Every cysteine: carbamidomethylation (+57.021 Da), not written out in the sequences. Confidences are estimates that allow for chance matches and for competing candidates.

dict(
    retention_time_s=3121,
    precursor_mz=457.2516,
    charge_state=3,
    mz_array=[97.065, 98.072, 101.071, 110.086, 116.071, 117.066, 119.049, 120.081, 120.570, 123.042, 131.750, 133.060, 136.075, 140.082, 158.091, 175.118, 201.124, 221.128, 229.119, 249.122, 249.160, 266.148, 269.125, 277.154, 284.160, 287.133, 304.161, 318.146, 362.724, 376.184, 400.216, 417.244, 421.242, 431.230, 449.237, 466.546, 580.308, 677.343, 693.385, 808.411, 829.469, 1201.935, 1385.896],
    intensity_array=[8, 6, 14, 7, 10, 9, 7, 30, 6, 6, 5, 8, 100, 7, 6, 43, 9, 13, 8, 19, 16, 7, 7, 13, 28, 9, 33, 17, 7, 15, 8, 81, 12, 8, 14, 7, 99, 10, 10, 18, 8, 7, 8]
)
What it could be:
1. ISTFLDIYIER (99%)
PTMs: none | Chemical formula: C64H100N14O19 | Theoretical neutral mass: 1368.7289 Da | Error: +3.0 ppm | Organism: Pseudoramibacter alactolyticus | Measured neutral mass: 1368.733 Da | Order not shown by the fragments: I1-S2, T3-F4
Peaks accounted for: 175.118 (y1) | 304.161 (y2) | 417.244 (y3) | 580.308 (y4) | 693.385 (y5) | 808.411 (y6) | 201.124 (b2) | 449.237 (b4) | 677.343 (b6) | 158.091 (y1-NH3) | 287.133 (y2-NH3) | 400.216 (y3-NH3) | 284.160 (b3-H2O) | 431.230 (b4-H2O) | 421.242 (a4) | 221.128 (TF-CO internal) | 229.119 (LD internal) | 249.122 (TF internal) | 249.160 (IY-CO internal) | 277.154 (IY internal) | 376.184 (FLD internal) | 120.081 (immonium F) | 136.075 (immonium Y)

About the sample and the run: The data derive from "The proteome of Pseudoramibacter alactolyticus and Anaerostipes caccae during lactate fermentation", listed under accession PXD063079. The study covers Anaerostipes caccae and Pseudoramibacter alactolyticus. Sample details: material: cells; time: mid-exponential phase. The enzyme used for digestion was trypsin. The fragmentation method was HCD, and the measurements were made on Q Exactive.